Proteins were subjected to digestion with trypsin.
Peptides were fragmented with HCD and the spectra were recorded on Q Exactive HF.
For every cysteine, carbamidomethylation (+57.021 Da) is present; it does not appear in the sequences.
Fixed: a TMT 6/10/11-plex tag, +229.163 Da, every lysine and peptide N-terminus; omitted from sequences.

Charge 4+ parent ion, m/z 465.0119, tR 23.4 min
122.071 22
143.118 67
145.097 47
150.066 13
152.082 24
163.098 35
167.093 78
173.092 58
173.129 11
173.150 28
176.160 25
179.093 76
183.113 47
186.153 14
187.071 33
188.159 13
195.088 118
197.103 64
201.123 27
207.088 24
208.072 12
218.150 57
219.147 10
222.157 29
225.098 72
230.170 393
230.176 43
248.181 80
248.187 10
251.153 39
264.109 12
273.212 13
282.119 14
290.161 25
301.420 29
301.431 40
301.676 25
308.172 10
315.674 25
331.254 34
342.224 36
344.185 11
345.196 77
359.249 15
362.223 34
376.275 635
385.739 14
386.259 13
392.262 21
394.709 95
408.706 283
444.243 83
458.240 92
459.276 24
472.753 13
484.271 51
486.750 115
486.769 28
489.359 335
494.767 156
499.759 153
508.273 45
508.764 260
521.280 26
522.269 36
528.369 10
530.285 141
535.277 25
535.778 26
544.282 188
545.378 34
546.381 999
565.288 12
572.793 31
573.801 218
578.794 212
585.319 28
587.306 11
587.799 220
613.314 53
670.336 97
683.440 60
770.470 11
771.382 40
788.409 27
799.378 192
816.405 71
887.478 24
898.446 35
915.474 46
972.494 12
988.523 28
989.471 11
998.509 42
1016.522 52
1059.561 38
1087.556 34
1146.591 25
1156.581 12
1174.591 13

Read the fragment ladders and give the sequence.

For precursor m/z 465.0119 and charge 4+: neutral mass 1856.018 Da.

The y ions, taken from the C-terminus, build up from water plus a proton (19.018):
y1 376.275: +357.257 = K(+229.16)
y2 489.359: +113.084 = L/I
y3 546.381: +57.022 = G
y4 683.440: +137.059 = H
y5 770.470: +87.030 = S
End of the y ladder to MH+: 1086.56 = unidentified residues

b series, N-terminal residue first, counted from a proton (1.007):
b1 345.196: +344.189 = D with the terminal +229.16
b ion 816.405: +471.209 = unidentified residues
b ion 915.474: +99.069 = V
b ion 1016.522: +101.048 = T
b ion 1087.556: +71.034 = A
b ion 1174.591: +87.035 = S

These singly charged ions give only part of the sequence: D{471.209}VTASHGLK. Read L as L or I.

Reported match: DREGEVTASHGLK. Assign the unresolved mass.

REGE weighs 471.208, for the gap of 471.209.
The peptide's calculated mass is 1856.016 Da.

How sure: 0.99
Peaks accounted for: {"y1+": 376.275, "y2+": 489.359, "y3+": 546.381, "y4+": 683.440, "y4++": 342.224, "y5+": 770.470, "y5++": 385.739, "b1+": 345.196, "b2++": 251.153, "b3++": 315.674, "b4++": 344.185, "b5+": 816.405, "b5++": 408.706, "b6+": 915.474, "b6++": 458.240, "b7+": 1016.522, "b7++": 508.764, "b8+": 1087.556, "b8++": 544.282, "b9+": 1174.591, "b9++": 587.799, "y1-NH3+": 359.249, "y3-H2O+": 528.369, "b2-NH3+": 484.271, "b3-NH3+": 613.314, "b4-NH3+": 670.336, "b5-NH3+": 799.378, "b6-NH3+": 898.446, "b7-H2O+": 998.509, "b7-H2O++": 499.759, "b8-H2O++": 535.277, "b9-H2O+": 1156.581, "b9-H2O++": 578.794, "a5+": 788.409, "a6+": 887.478, "a7+": 988.523, "a8+": 1059.561, "a9+": 1146.591, "internal-TA-CO": 145.097, "internal-HG-CO": 167.093, "internal-TA": 173.092, "internal-VT-CO": 173.129, "internal-VT-H2O": 183.113, "internal-EG": 187.071, "internal-HG": 195.088, "internal-SH-CO": 197.103, "internal-VT": 201.123, "internal-SH-H2O": 207.088, "internal-SH": 225.098, "internal-SHG-H2O": 264.109, "internal-SHG": 282.119, "internal-HGL": 308.172, "tag ion": 230.170, "b8-H2O++ 13C": 535.778}